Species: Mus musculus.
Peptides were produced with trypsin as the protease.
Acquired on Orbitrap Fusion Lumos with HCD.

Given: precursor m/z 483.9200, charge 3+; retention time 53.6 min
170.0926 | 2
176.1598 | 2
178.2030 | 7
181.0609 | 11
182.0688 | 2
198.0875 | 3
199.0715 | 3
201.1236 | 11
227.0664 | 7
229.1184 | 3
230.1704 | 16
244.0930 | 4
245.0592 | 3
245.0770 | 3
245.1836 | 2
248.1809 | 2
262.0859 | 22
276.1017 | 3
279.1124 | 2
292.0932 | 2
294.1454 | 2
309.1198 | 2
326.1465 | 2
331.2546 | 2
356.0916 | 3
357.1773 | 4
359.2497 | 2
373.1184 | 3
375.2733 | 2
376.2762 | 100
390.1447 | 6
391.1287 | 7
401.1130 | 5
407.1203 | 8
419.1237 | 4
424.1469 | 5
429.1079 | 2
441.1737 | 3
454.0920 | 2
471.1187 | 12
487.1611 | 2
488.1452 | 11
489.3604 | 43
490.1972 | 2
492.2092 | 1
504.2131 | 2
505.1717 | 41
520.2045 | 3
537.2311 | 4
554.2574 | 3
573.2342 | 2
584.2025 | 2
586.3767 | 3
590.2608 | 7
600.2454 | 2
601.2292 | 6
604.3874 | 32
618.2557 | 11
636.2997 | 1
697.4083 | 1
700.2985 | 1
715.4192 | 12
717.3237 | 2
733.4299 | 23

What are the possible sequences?
NM(ox)QDLVEDLK(tmt) (secure, 99%)

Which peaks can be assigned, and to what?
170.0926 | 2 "n/a"
176.1598 | 2 "n/a"
178.2030 | 7 "n/a"
181.0609 | 11 "n/a"
182.0688 | 2 "n/a"
198.0875 | 3 "b2-CH4SO+"
199.0715 | 3 "n/a"
201.1236 | 11 "int DL-CO"
227.0664 | 7 "int ED-H2O"
229.1184 | 3 "int DL"
230.1704 | 16 "tag ion"
244.0930 | 4 "int QD"
245.0592 | 3 "b2-NH3+"
245.0770 | 3 "int ED"
245.1836 | 2 "y2++"
248.1809 | 2 "n/a"
262.0859 | 22 "b2+"
276.1017 | 3 "int M(ox)Q"
279.1124 | 2 "n/a"
292.0932 | 2 "n/a"
294.1454 | 2 "n/a"
309.1198 | 2 "n/a"
326.1465 | 2 "b3-CH4SO+"
331.2546 | 2 "n/a"
356.0916 | 3 "n/a"
357.1773 | 4 "int QDL"
359.2497 | 2 "y1-NH3+"
373.1184 | 3 "b3-NH3+"
375.2733 | 2 "n/a"
376.2762 | 100 "y1+"
390.1447 | 6 "b3+"
391.1287 | 7 "int M(ox)QD"
401.1130 | 5 "n/a"
407.1203 | 8 "n/a"
419.1237 | 4 "n/a"
424.1469 | 5 "n/a"
429.1079 | 2 "n/a"
441.1737 | 3 "b4-CH4SO+"
454.0920 | 2 "n/a"
471.1187 | 12 "n/a"
487.1611 | 2 "b4-H2O+"
488.1452 | 11 "b4-NH3+"
489.3604 | 43 "y2+"
490.1972 | 2 "n/a"
492.2092 | 1 "n/a"
504.2131 | 2 "int M(ox)QDL"
505.1717 | 41 "b4+"
520.2045 | 3 "n/a"
537.2311 | 4 "n/a"
554.2574 | 3 "b5-CH4SO+"
573.2342 | 2 "n/a"
584.2025 | 2 "n/a"
586.3767 | 3 "y3-H2O+"
590.2608 | 7 "a5+"
600.2454 | 2 "b5-H2O+"
601.2292 | 6 "b5-NH3+"
604.3874 | 32 "y3+"
618.2557 | 11 "b5+"
636.2997 | 1 "n/a"
697.4083 | 1 "n/a"
700.2985 | 1 "b6-NH3+"
715.4192 | 12 "y4-H2O+"
717.3237 | 2 "b6+"
733.4299 | 23 "y4+"

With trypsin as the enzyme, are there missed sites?
None were missed.